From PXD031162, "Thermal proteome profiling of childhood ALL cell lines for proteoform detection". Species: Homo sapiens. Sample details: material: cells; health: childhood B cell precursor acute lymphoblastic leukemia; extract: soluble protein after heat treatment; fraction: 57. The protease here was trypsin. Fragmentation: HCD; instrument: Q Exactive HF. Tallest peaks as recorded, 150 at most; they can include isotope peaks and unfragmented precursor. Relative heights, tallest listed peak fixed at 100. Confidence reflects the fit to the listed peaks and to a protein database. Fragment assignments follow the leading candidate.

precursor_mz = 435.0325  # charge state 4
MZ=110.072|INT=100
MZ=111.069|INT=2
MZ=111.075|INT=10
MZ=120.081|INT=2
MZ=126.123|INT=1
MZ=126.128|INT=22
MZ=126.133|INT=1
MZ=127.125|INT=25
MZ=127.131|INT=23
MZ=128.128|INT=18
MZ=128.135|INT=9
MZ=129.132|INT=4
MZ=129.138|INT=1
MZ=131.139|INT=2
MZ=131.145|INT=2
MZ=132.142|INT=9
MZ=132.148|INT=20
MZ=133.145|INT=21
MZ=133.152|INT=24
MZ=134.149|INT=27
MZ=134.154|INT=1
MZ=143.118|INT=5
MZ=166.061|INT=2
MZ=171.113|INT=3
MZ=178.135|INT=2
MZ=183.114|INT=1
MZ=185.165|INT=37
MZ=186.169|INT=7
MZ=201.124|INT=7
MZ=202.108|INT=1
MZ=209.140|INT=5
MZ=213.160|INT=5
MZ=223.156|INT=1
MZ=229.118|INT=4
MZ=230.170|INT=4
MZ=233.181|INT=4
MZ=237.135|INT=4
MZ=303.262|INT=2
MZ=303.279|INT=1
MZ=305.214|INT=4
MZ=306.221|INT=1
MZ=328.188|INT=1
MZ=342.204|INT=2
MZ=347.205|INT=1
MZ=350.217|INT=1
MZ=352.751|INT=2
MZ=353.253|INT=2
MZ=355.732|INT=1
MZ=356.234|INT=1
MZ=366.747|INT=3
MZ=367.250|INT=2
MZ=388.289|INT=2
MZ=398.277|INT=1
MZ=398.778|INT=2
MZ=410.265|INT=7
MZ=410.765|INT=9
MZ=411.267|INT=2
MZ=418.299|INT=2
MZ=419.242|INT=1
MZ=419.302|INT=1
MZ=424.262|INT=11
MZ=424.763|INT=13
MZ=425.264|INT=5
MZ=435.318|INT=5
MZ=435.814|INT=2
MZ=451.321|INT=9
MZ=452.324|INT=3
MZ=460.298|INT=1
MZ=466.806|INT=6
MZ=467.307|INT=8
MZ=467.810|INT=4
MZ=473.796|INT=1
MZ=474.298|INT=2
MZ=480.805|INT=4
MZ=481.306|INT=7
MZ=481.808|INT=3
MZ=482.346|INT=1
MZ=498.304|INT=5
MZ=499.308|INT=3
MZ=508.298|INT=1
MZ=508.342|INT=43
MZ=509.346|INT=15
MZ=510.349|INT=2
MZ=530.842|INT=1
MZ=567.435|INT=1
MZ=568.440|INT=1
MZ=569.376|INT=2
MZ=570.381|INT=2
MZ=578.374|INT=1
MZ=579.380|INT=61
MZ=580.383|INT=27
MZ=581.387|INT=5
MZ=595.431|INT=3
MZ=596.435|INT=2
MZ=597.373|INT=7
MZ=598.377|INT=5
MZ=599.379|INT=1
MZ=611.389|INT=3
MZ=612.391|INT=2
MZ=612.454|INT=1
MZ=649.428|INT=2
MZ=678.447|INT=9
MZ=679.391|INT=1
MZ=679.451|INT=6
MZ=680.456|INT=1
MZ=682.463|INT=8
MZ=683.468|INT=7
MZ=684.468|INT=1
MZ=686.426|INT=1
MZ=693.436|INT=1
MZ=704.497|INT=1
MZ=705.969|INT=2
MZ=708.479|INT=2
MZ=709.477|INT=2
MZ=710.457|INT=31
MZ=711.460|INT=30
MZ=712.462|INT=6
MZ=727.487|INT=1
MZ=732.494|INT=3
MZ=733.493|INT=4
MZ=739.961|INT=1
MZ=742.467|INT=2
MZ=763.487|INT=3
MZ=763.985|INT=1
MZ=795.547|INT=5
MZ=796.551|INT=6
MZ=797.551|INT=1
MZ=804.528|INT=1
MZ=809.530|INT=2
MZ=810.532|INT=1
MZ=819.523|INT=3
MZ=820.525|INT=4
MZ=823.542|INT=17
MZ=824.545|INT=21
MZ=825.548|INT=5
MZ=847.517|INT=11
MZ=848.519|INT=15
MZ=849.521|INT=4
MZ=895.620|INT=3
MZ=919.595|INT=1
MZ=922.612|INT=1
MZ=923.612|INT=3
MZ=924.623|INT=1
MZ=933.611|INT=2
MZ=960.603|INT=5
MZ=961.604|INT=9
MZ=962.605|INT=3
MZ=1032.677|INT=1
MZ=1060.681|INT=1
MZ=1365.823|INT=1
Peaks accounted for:
451.321  y_1 +K[TMTpro]
508.342  y_2 +G
579.380  y_3 +A
678.447  y_4 +V
819.523  y_12(2+)
410.265  y_12(4+)
213.160  b_2 +VI
328.188  b_3 +D
710.457  b_6 +LLR
355.732  b_6(2+)
809.530  b_7 +V
922.612  b_8 +I
693.436  b_6-NH3
185.165  a_2
682.463  a_6
143.118  internal-VA-CO
171.113  internal-VA
201.124  internal-ID-CO
209.140  internal-HV-CO
229.118  internal-ID
237.135  internal-HV
342.204  internal-IDL
350.217  internal-VIH
482.346  internal-LLRV
498.304  internal-DLLR
110.072  immonium H
305.214  tag ion
126.123  reporter
126.128  reporter
126.133  reporter
127.125  reporter
127.131  reporter
128.128  reporter
128.135  reporter
129.132  reporter
129.138  reporter
131.139  reporter
131.145  reporter
132.142  reporter
132.148  reporter
133.145  reporter
133.152  reporter
134.149  reporter
134.154  reporter
111.075  immonium H+i
186.169  a_2+i
306.221  tag ion+i
356.234  b_6(2+)+i
452.324  y_1+i
499.308  internal-DLLR+i
509.346  y_2+i
510.349  y_2+2i
580.383  y_3+i
581.387  y_3+2i
679.451  y_4+i
680.456  y_4+2i
683.468  a_6+i
684.468  a_6+2i
810.532  b_7+i
Candidates:
* VIDLLRVIHVAGK[TMTpro] | 98%
Modifications: a TMTpro tag on K13 | Mass error: +0.7 ppm | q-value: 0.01 | From protein: Ataxin-10 (ATXN10, Q9UBB4) | Protein positions: 333-345 | Measured neutral mass: 1736.101 Da | Residues whose order the peaks leave open: L4-R6